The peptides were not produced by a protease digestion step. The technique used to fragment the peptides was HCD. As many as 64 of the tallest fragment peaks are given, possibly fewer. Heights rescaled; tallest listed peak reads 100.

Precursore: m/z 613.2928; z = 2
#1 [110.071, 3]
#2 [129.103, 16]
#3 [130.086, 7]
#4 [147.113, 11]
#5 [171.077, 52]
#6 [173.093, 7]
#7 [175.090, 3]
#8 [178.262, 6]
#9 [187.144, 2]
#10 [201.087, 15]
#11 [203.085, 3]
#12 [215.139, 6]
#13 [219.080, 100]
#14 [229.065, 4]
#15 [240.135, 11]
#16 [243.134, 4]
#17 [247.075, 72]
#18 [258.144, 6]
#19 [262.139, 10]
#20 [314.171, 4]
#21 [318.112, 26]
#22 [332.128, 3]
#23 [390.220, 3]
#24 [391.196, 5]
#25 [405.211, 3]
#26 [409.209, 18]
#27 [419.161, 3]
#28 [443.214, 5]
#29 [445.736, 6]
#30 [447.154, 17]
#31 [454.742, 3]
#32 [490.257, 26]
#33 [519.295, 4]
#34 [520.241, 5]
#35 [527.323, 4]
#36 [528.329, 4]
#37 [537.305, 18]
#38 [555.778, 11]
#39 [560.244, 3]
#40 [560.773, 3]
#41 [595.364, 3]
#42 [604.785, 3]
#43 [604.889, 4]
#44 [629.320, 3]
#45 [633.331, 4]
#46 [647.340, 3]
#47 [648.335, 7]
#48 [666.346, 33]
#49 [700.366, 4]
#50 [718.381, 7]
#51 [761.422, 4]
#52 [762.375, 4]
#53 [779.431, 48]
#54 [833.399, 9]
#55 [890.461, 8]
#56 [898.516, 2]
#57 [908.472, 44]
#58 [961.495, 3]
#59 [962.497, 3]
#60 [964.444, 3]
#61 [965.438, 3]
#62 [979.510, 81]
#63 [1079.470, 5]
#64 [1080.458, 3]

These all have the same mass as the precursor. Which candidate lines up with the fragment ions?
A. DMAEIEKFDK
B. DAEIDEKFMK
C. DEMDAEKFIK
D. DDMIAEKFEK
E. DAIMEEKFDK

(A)
b and y ions matched: 18 for A, 3 for B, 3 for C, 3 for D and 9 for E.

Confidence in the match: high, 99%
Ions assigned:
147.113: y1
262.139: y2
409.209: y3
537.305: y4
666.346: y5
779.431: y6
390.220: y6^2
908.472: y7
454.742: y7^2
979.510: y8
490.257: y8^2
555.778: y9^2
247.075: b2
318.112: b3
447.154: b4
560.244: b5
964.444: b8
1079.470: b9
129.103: y1-18
130.086: y1-17
391.196: y3-18
519.295: y4-18
648.335: y5-18
761.422: y6-18
890.461: y7-18
445.736: y7-18^2
961.495: y8-18
229.065: b2-18
219.080: a2
419.161: a4
173.093: internal AE-28
175.090: internal MA-28
201.087: internal AE
203.085: internal MA
215.139: internal EI-28
240.135: internal EK-18
243.134: internal EI
258.144: internal EK
314.171: internal AEI
332.128: internal MAE
405.211: internal EKF
443.214: internal AEIE
520.241: internal EKFD
962.497: y8-18+i